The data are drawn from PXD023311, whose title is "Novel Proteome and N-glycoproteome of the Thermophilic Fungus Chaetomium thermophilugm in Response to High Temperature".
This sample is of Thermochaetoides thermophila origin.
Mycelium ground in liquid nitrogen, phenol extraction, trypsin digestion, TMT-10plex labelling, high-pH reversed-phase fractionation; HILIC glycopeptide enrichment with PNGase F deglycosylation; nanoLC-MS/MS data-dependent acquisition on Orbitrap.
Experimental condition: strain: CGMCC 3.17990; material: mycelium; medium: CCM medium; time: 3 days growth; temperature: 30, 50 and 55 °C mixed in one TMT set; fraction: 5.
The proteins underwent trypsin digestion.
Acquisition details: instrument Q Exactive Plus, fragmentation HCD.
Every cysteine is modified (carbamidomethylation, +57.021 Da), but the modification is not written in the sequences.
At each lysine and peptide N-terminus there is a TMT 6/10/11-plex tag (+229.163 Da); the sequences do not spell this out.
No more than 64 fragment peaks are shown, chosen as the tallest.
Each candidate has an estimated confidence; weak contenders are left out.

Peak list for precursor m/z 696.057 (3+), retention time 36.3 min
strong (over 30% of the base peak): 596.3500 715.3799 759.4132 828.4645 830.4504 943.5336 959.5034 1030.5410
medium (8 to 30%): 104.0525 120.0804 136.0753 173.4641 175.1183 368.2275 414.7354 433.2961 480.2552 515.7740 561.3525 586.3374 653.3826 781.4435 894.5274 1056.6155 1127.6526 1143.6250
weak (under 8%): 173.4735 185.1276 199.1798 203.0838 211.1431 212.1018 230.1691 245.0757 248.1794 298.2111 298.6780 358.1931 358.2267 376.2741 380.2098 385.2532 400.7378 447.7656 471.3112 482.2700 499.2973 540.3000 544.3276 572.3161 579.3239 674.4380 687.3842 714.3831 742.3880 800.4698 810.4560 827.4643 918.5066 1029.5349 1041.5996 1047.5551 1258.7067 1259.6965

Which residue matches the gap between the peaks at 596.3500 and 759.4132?
The peaks are 163.0632 apart, matching tyrosine (Y) with residue mass 163.0633.

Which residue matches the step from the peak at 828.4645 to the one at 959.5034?
Observed 131.0389, residue mass 131.0405, matched to methionine (M).

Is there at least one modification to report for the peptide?
No, there is none to report.

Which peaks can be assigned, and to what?
104.05 is imm. M, 136.08 is imm. Y, 175.12 is y1, 185.13 is int AL, 203.08 is int MA, 211.14 is int PL, 212.10 is int PN, 230.17 is whole tag, 245.08 is int DE, 298.21 is int ALI, 298.68 is y5^2, 358.23 is b1, 368.23 is y3-NH3, 380.21 is y6^2, 385.25 is y3, 471.31 is b2, 482.27 is y4-NH3, 499.30 is y4, 579.32 is y5-NH3, 586.34 is b3, 596.35 is y5, 687.38 is a4, 715.38 is b4, 742.39 is y6-NH3, 759.41 is y6, 800.47 is a5, 810.46 is b5-H2O, 828.46 is b5, 830.45 is y7, 943.53 is y8, 959.50 is b6, 1030.54 is b7, 1056.62 is y9, 1127.65 is y10, 1143.63 is b8

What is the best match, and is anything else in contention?
1) QLDEIMALIAYPNPLR	99%

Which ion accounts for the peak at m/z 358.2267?
The peak at m/z 358.2267 is assigned to b1, which represents the first residue (Q), charge 1+.

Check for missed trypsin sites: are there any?
No missed sites.

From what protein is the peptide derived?
Uncharacterized protein (CTHT_0051550, G0SDF0, Chaetomium thermophilum), residues 795 to 810.

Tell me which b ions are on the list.
b1, b2, b3, b4, b5, b6, b7 and b8.